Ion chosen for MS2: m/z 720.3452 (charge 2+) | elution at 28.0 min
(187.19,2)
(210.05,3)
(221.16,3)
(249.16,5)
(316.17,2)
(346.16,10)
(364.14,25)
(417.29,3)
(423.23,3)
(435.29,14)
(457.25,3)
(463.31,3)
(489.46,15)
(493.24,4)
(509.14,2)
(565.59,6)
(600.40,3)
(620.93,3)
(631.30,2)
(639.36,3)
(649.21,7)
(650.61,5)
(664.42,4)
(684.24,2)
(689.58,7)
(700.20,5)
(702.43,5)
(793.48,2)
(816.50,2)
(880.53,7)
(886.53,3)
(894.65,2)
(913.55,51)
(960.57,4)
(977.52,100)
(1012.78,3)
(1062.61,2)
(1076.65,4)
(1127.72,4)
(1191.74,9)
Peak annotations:
  977.52 y8
  364.14 b3
  489.46 y8++
  435.29 a4
  346.16 b3-H2O
  1191.74 y10
  880.53 y7
  249.16 b2
  960.57 y8-NH3
  664.42 y5
  1076.65 y9
  886.53 b8-H2O
  463.31 b4
  221.16 a2
  423.23 y3
  793.48 y6
Suggested sequence: FTDVPSEQLM[Oxidation]TR, probability 0.99
PTMs: oxidation on M10
Calculated mass: 1438.6762 Da
Error: -0.3 ppm
Matched intensity: 62%
Bonds covered: 7 of 11
Residues the ladder does not order: F1-T2, Q8-L9, M10-R12

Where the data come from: Experimental condition: run type: fraction series; organism: Candidatus Nanohaloarchaeum antarcticus with Halorubrum lacusprofundi (enrichment co-culture); material: cells (whole cell protein extract); extract: SDS-PAGE gel slice, in-gel trypsin digest; fraction: gel slice above 315 kDa. Protein cleavage by trypsin. Tandem mass spectra were obtained on Orbitrap Fusion Lumos. Expect fragment mass errors of up to 0.5 m/z.